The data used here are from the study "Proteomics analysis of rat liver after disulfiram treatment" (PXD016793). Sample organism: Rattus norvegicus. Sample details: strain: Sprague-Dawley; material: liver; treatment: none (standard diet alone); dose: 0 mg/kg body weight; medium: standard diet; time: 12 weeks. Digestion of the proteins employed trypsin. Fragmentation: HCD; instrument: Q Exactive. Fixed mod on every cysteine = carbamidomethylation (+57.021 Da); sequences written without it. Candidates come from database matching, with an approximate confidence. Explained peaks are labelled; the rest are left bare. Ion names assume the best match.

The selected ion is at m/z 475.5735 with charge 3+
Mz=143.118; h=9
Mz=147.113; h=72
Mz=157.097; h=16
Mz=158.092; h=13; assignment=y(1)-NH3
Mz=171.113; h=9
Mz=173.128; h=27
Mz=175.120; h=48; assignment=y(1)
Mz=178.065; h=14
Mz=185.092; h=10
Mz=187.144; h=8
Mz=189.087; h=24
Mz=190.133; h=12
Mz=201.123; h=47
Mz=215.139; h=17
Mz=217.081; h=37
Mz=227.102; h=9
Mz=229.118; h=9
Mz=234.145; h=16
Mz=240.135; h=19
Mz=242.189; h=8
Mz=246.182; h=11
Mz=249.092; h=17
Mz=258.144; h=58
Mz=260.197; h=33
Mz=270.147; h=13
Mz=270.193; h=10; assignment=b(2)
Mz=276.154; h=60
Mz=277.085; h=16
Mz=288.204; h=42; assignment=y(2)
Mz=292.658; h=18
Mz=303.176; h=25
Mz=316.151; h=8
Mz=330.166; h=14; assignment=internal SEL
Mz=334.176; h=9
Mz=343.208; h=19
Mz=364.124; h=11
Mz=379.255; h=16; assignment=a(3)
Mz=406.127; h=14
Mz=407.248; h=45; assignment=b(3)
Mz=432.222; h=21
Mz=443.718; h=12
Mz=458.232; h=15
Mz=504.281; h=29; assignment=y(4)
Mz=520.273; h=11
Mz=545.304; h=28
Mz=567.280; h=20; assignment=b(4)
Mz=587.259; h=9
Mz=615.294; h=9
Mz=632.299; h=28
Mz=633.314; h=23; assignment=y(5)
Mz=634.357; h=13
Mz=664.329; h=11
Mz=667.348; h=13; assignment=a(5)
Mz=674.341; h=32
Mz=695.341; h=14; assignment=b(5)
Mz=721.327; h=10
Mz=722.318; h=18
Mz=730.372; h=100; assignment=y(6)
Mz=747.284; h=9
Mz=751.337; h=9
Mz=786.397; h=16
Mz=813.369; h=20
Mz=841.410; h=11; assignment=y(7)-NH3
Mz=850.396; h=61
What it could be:
#1 RLHCQPESELR (0.99)
PTMs: only the fixed ones
Calculated mass: 1423.6990 Da
Precursor error: -0.3 ppm
Intensity explained: 28%
Cleavages seen: 8 of 10
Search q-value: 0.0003
Residues the ladder does not order: R1-L2, S8-E9